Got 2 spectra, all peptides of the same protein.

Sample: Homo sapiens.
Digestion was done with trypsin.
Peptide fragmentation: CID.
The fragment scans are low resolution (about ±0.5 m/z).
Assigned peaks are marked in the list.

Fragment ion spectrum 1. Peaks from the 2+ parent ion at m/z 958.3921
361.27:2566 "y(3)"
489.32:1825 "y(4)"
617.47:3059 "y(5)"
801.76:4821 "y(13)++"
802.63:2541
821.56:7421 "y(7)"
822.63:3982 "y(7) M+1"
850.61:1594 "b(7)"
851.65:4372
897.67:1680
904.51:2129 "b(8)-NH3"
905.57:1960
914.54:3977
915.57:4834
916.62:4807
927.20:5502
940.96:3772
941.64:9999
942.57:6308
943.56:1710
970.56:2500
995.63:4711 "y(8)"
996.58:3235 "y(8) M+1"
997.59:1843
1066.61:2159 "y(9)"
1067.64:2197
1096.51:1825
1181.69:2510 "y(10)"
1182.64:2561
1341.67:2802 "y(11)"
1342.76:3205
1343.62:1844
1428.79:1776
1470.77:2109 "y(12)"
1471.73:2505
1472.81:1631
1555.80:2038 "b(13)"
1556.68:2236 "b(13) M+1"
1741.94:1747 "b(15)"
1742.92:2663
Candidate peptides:
#1 NTVMEC[Carbamidomethyl]DAC[Propionamide]GM[Oxidation]QQSVR (very likely, 90%)

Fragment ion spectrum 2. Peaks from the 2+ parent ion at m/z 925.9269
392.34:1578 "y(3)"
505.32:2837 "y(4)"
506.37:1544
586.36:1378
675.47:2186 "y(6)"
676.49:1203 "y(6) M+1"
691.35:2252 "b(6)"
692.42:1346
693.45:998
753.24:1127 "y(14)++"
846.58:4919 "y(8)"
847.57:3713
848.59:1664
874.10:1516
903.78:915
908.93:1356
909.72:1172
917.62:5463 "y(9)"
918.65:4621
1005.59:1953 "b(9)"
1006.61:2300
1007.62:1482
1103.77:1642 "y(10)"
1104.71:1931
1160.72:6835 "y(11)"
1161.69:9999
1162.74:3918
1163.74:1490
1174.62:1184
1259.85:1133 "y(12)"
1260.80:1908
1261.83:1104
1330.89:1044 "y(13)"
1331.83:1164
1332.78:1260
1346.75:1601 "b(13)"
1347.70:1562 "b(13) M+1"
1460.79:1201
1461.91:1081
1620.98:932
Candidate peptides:
#1 SC[Carbamidomethyl]VC[Propionamide]AVGWAGNGILC[Carbamidomethyl]GR (very likely, 85%)

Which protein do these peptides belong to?
Cartilage oligomeric matrix protein (COMP, P49747).

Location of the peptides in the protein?
NTVMECDACGMQQSVR (64-79), SCVCAVGWAGNGILCGR (252-268).

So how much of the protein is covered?
The peptides include 33 of the 757 residues of the protein (4%).